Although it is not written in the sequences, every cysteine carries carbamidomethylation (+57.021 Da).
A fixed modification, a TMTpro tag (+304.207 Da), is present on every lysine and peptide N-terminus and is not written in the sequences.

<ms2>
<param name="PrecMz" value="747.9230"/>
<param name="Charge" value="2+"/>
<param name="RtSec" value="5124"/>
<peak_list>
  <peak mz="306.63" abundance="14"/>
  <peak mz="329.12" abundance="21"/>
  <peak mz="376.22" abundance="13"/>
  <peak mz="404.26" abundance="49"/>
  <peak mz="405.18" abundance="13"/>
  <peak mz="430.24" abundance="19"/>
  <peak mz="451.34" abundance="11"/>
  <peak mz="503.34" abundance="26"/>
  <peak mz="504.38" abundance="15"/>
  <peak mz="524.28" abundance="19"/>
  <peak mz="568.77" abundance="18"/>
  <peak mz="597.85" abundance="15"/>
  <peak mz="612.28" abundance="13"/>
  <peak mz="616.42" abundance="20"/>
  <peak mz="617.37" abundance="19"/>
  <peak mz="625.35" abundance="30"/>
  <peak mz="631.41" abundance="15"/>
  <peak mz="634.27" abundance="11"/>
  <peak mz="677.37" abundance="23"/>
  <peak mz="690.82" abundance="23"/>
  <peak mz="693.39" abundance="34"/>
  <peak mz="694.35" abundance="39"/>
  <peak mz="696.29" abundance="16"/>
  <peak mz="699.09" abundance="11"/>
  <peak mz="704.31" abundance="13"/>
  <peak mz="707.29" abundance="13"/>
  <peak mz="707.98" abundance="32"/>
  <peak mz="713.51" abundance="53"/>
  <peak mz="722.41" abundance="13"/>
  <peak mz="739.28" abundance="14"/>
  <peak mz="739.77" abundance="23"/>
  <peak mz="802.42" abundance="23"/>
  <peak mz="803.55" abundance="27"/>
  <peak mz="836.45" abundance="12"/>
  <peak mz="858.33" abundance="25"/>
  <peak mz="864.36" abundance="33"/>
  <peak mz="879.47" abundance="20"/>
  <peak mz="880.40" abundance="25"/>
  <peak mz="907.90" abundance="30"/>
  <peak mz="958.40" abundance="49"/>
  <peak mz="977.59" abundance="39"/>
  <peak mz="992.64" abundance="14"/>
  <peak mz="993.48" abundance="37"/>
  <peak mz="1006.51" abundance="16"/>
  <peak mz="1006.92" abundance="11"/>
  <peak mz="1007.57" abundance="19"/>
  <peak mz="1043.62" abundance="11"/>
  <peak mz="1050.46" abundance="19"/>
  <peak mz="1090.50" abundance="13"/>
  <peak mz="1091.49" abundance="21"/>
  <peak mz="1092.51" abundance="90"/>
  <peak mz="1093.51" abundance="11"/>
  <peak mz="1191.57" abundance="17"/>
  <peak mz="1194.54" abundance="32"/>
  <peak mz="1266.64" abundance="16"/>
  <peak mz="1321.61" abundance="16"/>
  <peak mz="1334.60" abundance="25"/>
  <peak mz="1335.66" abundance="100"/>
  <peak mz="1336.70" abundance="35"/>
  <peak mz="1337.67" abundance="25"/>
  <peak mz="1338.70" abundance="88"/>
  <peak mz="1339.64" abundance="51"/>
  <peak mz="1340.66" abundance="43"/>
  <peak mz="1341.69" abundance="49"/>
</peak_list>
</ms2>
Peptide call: VVLGEGFWQR, 90%
Chemical formula: C64[13C]7H108N16[15N]2O17
Monoisotopic mass: 1493.8315 Da
Error: -0.1 ppm
Backbone bonds with an ion: 5 of 9
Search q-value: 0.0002
Protein match: Methyltransferase domain-containing protein (KY5_2294, A0A291Q6T1)
Position in protein: 115-124
Measured neutral mass: 1493.831 Da
Peaks accounted for:
376.22 a1
404.26 b1
405.18 b1 13C
503.34 b2
616.42 b3
693.39 y5
802.42 b5
879.47 y7
992.64 y8
1006.51 b7
1091.49 y9

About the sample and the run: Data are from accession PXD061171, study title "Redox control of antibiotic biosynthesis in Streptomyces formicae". The sample was prepared from Streptomyces formicae. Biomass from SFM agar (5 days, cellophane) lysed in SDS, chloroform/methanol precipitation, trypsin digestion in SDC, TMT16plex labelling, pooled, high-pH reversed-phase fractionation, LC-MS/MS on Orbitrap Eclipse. Cleavage enzyme: trypsin. Spectra from Orbitrap Eclipse, fragmentation method CID. Fragment tolerance: 0.5 m/z.